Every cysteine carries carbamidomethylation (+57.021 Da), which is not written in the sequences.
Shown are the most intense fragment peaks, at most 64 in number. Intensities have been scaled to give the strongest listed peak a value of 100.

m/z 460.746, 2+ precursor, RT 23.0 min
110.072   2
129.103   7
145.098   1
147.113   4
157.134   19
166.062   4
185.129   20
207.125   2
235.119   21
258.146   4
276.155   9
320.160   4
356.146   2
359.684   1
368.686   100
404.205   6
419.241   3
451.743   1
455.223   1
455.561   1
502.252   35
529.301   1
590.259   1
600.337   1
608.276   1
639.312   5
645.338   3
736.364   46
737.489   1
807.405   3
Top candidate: LAPHPEEK
Confidence: 99%
Modified residues: none; Bonds covered: 6 of 7; Species: Homo sapiens; Residues the ladder does not order: P5-E6
Peak identities:
110.07 imm. H
129.10 y1-H2O
147.11 y1
157.13 a2
185.13 b2
207.13 internal-PH-CO
235.12 internal-PH
258.15 y2-H2O
276.16 y2
320.16 y5^2
356.15 internal-PEE
359.68 y6-H2O^2
368.69 y6^2
404.21 y7^2
419.24 b4
451.74 precursor-H2O^2
502.25 y4
590.26 internal-PHPEE
639.31 y5
645.34 b6
736.36 y6
807.41 y7

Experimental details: Derived from Homo sapiens. For these spectra the fragmentation method was HCD.